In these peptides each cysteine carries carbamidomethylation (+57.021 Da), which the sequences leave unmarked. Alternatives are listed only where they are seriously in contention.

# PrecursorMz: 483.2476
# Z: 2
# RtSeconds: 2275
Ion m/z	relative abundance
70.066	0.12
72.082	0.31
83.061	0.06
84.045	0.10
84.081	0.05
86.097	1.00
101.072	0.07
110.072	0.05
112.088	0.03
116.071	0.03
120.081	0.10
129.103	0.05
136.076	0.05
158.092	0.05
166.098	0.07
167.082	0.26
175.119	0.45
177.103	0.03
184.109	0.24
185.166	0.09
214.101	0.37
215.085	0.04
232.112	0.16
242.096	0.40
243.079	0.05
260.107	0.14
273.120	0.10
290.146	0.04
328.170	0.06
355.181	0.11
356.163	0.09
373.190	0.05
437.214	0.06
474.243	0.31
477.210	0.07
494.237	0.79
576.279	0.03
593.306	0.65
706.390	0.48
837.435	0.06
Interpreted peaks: 175.119 is y1 +R, 290.146 is y2 +D, 437.214 is y3 +F, 494.237 is y4 +G, 593.306 is y5 +V, 706.390 is y6 +I, 837.435 is y7 +M, 260.107 is b2 +QM, 373.190 is b3 +I, 158.092 is y1-17, 273.120 is y2-17, 477.210 is y4-17, 576.279 is y5-17, 242.096 is b2-18, 243.079 is b2-17, 355.181 is b3-18, 356.163 is b3-17, 101.072 is a1, 232.112 is a2, 474.243 is precursor-18(2+), 72.082 is imm V, 84.045 is imm Q-17, 86.097 is imm L/I, 112.088 is imm R-17, 120.081 is imm F
Leading candidate: QMIVGFDR (99%)
Modified residues: none | Chemical formula: C42H68N12O12S | Cleavages seen: 7 of 7 | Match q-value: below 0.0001 | Source protein: CRAL-TRIO domain-containing protein (FUG_LOCUS18532, A0A2H3GPC8) | Location: 127-134 | Species: Gibberella zeae | Observed mass: 964.481 Da

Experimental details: Taxonomy: Fusarium graminearum. The sample: extract: stress granule-enriched fraction. Protein cleavage by trypsin. The mass spectrometer was Q Exactive.